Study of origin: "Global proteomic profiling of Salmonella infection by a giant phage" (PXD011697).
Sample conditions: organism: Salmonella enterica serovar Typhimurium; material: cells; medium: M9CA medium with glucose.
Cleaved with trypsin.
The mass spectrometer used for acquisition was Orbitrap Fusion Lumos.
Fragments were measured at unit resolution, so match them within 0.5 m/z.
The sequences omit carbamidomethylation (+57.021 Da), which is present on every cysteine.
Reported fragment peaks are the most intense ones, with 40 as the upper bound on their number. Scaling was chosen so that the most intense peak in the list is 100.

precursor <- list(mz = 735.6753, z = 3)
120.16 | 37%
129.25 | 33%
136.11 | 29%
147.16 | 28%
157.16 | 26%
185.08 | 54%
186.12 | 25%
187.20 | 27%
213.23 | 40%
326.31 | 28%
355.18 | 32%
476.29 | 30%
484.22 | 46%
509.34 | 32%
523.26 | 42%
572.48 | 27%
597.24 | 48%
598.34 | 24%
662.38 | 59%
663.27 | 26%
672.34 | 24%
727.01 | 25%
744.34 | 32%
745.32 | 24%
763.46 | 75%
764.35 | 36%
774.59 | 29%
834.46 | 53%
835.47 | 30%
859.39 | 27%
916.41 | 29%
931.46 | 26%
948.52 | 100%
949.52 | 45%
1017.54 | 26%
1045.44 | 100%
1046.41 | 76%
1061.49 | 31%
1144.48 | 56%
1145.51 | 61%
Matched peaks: 147.16: y1, 476.29: y4, 662.38: y6, 763.46: y7, 834.46: y8, 948.52: y9, 1061.49: y10, 355.18: b3, 484.22: b4, 597.24: b5, 744.34: b6, 859.39: b7, 916.41: b8, 1045.44: b9, 523.26: b9(2+), 1144.48: b10, 931.46: y9-NH3, 1017.54: a9, 120.16: imm. F, 598.34: b5 isotope, 663.27: y6 isotope, 764.35: y7 isotope, 835.47: y8 isotope, 949.52: y9 isotope, 1046.41: b9 isotope
Rank 1: CGHELFDGEVINATGETLDK (very strong)
PTMs: only the fixed ones; Elemental formula: C93H145N25O35S; Monoisotopic mass: 2204.0056 Da; Error: -0.7 ppm; Share of listed intensity explained: 70%; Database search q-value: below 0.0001; Measured neutral mass: 2204.004 Da